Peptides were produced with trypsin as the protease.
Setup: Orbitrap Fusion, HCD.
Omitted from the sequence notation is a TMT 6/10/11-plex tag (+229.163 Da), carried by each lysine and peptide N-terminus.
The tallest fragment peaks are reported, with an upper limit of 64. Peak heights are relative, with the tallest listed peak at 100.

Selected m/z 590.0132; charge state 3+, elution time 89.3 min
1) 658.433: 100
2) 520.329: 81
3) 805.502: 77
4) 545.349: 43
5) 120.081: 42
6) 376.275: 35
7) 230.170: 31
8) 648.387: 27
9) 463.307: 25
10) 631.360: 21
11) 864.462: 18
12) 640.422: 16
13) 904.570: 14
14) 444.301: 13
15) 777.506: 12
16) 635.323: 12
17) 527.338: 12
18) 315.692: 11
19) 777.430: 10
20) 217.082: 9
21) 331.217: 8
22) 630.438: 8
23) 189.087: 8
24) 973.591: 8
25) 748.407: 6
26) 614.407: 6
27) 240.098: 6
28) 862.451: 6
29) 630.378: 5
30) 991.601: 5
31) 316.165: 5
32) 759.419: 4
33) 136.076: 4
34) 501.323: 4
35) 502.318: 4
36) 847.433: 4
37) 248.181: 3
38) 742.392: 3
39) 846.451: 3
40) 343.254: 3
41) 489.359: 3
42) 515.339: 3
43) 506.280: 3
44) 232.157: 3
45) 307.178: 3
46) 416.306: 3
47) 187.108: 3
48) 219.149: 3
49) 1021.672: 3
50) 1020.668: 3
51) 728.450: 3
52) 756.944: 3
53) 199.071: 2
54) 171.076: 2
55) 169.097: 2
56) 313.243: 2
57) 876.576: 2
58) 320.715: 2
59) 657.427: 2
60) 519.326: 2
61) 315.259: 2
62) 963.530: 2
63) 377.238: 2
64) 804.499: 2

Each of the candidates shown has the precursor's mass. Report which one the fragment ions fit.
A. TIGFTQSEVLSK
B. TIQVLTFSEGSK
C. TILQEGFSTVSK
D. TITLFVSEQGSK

D
A count of matched b and y ions gives 8 for A, 6 for B, 5 for C and 15 for D.

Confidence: 99%
Assignments: 120.081 (F immonium); 169.097 (int. VS-H2O); 187.108 (int. VS); 189.087 (int. SE-CO); 199.071 (int. SE-H2O); 217.082 (int. SE); 230.170 (tag ion); 232.157 (y2++); 315.692 (y4-H2O++); 331.217 (b1); 376.275 (y1); 416.306 (a2); 444.301 (b2); 463.307 (y2); 502.318 (y3-H2O); 520.329 (y3); 527.338 (b3-H2O); 545.349 (b3); 630.378 (y4-H2O); 630.438 (a4); 631.360 (y4-NH3); 640.422 (b4-H2O); 648.387 (y4); 658.433 (b4); 759.419 (y5-H2O); 777.430 (y5); 777.506 (a5); 805.502 (b5); 846.451 (y6-H2O); 847.433 (y6-NH3); 864.462 (y6); 876.576 (a6); 904.570 (b6); 963.530 (y7); 973.591 (b7-H2O); 991.601 (b7)